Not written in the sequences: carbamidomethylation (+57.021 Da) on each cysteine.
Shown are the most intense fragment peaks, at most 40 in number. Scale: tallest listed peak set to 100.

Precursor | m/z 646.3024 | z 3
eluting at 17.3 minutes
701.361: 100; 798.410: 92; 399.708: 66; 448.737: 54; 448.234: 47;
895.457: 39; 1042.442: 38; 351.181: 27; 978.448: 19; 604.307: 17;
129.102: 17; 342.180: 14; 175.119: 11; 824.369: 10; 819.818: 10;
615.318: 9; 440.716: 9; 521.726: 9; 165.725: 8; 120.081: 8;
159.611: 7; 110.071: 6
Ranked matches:
- GTGSHPWTM[Oxidation]APPPGSTPSR, probability 90%
PTMs: oxidation on M9 | Chemical formula: C83H125N25O27S | Monoisotopic mass: 1935.8897 Da | Error: -2.3 ppm | Intensity explained: 80% | Bonds covered: 6 of 18 | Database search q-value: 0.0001 | Residues whose order the peaks leave open: G1-T8, M9-A10, G14-S18
Labelled peaks:
110.071 Imm-H
175.119 y1
342.180 y3-NH3
351.181 y7 2+
399.708 y8 2+
448.234 y9 2+
521.726 b10 2+
604.307 y6
701.361 y7
798.410 y8
824.369 b8
895.457 y9
978.448 b10-CH4SO
1042.442 b10

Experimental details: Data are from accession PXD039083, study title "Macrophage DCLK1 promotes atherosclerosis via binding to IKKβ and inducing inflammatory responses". The sample derives from Homo sapiens. The proteins were cleaved with trypsin. Measured on Q Exactive Plus (HCD).